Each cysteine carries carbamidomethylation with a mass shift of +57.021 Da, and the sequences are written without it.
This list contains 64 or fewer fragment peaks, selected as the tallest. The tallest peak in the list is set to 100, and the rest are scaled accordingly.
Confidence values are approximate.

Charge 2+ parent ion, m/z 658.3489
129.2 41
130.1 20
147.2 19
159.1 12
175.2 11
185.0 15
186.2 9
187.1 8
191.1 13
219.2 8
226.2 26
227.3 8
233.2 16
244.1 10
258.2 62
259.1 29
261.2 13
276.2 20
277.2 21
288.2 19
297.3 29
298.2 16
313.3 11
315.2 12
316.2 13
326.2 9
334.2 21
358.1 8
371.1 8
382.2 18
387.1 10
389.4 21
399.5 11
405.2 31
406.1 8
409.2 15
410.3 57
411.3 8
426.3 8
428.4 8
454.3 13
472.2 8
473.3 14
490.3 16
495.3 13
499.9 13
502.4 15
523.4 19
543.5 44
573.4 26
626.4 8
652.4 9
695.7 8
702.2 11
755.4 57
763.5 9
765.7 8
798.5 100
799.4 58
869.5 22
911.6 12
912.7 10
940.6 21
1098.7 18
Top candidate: AGEM(ox)LPQAILEK, probability 0.60; or AGEM(ox)LPQALLEK, probability 0.40
Mass alone cannot separate the I and L versions.
Measured neutral mass: 1314.683 Da
Identified fragments under the best match:
y7	798.5
b3	258.2
y7 iso1	799.4
b2	129.2
b4	405.2
y5	573.4
y3	389.4
y2	276.2
y1	147.2
a5	490.3
y4	502.4
y8	911.6
b4 iso1	406.1

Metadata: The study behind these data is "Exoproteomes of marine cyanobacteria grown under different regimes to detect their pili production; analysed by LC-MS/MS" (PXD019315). Sample organism: Synechococcus sp. Recorded for this sample: strain: WH7803; genotype: wild type; medium: ASW medium. Enzymatic digestion was performed using trypsin. Instrument = Orbitrap Fusion; fragmentation = HCD. Fragment masses are of low resolution, good to about 0.5 m/z.